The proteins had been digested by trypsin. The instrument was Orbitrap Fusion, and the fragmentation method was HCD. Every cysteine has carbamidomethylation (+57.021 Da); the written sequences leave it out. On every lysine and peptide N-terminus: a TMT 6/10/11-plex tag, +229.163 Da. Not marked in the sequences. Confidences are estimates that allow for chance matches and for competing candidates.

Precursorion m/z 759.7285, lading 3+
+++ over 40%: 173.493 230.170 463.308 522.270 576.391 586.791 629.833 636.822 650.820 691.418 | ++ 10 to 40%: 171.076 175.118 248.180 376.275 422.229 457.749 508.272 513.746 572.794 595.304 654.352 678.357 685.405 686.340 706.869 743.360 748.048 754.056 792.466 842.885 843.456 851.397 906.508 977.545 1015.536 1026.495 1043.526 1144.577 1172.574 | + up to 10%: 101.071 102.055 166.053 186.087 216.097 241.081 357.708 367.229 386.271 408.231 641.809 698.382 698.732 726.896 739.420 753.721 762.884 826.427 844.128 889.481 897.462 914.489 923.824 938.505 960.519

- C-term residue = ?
  Lysine, i.e. K.

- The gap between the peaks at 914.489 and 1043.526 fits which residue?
  The residue matching the gap of 129.037 is glutamate (E), residue mass 129.043.

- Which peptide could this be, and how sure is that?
  RQAEEAEEQANTN(+0.98)LSK (0.99)

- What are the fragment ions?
  650.82 b9^2 | 463.31 y2 | 586.79 b8^2 | 576.39 y3 | 230.17 cleaved tag | 522.27 b7^2 | 691.42 y4 | 376.28 y1 | 743.36 b11^2 | 792.47 y5 | 906.51 y6 | 686.34 b10^2 | 1172.57 b8 | 754.06 precursor-17^3 | 422.23 b5^2 | 977.55 y7 | 851.40 b13^2 | 842.89 b13-17^2 | 1043.53 b7 | 843.46 b5 | 1015.54 a7 | 457.75 b6^2 | 1144.58 a8 | 357.71 b4^2 | 914.49 b6 | 826.43 b5-17 | 889.48 y6-17 | 641.81 b9-18^2 | 102.06 imm E | 186.09 internal AN | 101.07 imm Q | 386.27 b1 | 216.10 internal NT | 897.46 b6-17 | 960.52 y7-17 | 753.72 precursor-18^3

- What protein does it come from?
  Myosin-7 (MYH7, P79293), residues 1880 to 1895 (other genes whose proteins hold it: 21).

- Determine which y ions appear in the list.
  y1, y2, y3, y4, y5, y6 and y7.

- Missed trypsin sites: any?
  The enzyme failed to cut after R1, giving a count of 1.